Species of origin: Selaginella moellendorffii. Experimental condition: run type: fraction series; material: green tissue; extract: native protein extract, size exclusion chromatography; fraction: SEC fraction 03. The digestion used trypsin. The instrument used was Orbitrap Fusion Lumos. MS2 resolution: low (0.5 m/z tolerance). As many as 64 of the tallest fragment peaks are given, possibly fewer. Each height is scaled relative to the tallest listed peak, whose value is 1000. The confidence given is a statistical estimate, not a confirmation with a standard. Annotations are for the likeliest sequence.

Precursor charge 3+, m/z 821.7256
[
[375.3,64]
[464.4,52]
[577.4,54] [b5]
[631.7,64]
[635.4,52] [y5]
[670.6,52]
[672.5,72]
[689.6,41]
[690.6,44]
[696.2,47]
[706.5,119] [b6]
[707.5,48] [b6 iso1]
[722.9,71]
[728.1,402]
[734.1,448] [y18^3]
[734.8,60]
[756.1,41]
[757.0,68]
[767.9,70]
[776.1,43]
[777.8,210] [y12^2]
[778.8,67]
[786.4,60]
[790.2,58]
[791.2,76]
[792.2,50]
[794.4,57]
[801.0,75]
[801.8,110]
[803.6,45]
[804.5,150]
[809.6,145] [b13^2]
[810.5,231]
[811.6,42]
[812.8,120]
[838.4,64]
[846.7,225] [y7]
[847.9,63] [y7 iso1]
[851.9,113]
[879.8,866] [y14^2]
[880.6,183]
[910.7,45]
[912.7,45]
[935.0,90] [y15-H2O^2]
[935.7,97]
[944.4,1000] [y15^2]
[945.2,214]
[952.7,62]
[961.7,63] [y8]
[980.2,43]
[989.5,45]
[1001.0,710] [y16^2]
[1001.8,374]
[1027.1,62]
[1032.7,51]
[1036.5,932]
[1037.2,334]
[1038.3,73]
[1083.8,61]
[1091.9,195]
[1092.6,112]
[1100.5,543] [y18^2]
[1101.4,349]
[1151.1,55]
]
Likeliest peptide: YTQALEGFYEHYDPNFISIR
Conf.: firm
PTMs: none | Formula: C115H159N27O34 | Share of listed intensity explained: 44% | Measured neutral mass: 2462.155 Da | Residues the ladder does not order: Y1-T2, Q3-A4, G7-F8, Y9-Y12, P14-N15, F16-R20